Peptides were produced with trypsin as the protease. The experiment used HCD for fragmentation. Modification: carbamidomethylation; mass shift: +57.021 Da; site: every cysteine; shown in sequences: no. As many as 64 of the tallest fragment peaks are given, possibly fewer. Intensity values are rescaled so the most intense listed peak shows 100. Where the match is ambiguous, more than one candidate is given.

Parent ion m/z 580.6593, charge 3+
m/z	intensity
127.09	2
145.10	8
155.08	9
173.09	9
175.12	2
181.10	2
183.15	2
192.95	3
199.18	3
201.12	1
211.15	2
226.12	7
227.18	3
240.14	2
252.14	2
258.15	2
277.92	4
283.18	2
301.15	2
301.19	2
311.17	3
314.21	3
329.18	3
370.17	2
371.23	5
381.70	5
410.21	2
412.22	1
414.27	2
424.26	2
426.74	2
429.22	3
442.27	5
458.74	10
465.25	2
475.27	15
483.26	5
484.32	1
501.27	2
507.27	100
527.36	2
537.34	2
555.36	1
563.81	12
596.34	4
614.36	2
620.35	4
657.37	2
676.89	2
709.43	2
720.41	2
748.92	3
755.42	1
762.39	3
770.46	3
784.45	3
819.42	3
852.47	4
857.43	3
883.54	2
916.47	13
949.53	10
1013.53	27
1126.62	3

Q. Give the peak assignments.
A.
m/z 145.10: a2
m/z 155.08: b2-H2O
m/z 173.09: b2
m/z 175.12: y1
m/z 183.15: int LP-CO
m/z 199.18: int LI-CO
m/z 201.12: int SL
m/z 211.15: int LP
m/z 226.12: b3-H2O
m/z 227.18: int LI
m/z 240.14: int GSL-H2O
m/z 252.14: int PPG
m/z 258.15: int GSL
m/z 301.15: b4
m/z 314.21: int SLI
m/z 329.18: int AGSL
m/z 370.17: b5-H2O
m/z 371.23: int GSLI
m/z 381.70: y7^2
m/z 410.21: y8^2
m/z 426.74: y9-CH4SO^2
m/z 458.74: y9^2
m/z 475.27: y10-CH4SO^2
m/z 483.26: b6-H2O
m/z 501.27: b6
m/z 507.27: y10^2
m/z 563.81: y11^2
m/z 596.34: b7-H2O
m/z 614.36: b7
m/z 620.35: y12^2
m/z 676.89: y13^2
m/z 709.43: b8-H2O
m/z 720.41: y14^2
m/z 748.92: y15^2
m/z 755.42: y8-CH4SO
m/z 762.39: y7
m/z 784.45: y16^2
m/z 819.42: y8
m/z 852.47: y9-CH4SO
m/z 916.47: y9
m/z 949.53: y10-CH4SO
m/z 1013.53: y10
m/z 1126.62: y11

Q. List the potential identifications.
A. ATAGSLILPPGPGGTM(+15.99)KR
Conf.: 0.99